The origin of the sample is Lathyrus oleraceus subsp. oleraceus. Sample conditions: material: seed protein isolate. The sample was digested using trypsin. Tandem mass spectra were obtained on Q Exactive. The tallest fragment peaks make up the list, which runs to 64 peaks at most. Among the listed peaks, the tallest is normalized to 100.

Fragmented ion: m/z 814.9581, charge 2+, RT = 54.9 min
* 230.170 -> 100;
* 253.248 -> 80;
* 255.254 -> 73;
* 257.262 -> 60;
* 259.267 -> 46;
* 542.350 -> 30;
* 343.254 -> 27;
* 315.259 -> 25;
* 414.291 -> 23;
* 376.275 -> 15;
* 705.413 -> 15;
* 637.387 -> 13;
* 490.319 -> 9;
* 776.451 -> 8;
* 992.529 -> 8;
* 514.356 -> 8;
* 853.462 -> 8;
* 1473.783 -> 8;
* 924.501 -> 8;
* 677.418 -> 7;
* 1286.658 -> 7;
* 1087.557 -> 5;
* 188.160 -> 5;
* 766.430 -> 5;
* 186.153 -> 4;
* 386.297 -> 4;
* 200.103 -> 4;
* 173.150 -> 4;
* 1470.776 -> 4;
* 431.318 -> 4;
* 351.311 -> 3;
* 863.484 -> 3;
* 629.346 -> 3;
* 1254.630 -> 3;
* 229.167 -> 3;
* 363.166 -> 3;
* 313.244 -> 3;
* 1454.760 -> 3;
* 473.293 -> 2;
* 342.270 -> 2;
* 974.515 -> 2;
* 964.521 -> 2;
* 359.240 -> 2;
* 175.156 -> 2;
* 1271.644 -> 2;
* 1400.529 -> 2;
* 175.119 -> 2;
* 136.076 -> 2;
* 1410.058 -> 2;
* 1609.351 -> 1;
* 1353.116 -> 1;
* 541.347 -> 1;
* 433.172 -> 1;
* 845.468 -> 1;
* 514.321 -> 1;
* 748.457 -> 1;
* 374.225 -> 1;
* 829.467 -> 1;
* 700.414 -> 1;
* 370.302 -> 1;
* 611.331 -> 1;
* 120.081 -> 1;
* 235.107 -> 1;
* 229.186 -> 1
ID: (+229.16)-IAQYASEFNK(+229.16)
Confidence: 0.99
Mods: a TMT 6/10/11-plex tag on the N-terminus and a TMT 6/10/11-plex tag on K10
Chemical formula: C69[13C]8H119N15[15N]2O21
Monoisotopic mass: 1627.8976 Da
Precursor mass error: +2.5 ppm
Explained intensity: 50%
Source protein: thioredoxin-dependent peroxiredoxin (KIW84_072235, A0A9D4ZWX1)
Species: Pisum sativum
Neutral mass: 1627.902 Da
Fragment annotation: 120.08 is F immonium, 136.08 is Y immonium, 230.17 is whole tag, 315.26 is a1, 343.25 is b1, 363.17 is int. AQY, 376.28 is y1, 386.30 is a2, 414.29 is b2, 473.29 is y2-NH3, 490.32 is y2, 514.36 is a3, 542.35 is b3, 637.39 is y3, 677.42 is a4, 705.41 is b4, 748.46 is a5, 766.43 is y4, 776.45 is b5, 845.47 is b6-H2O, 853.46 is y5, 863.48 is b6, 924.50 is y6, 974.52 is b7-H2O, 992.53 is b7, 1087.56 is y7, 1286.66 is y9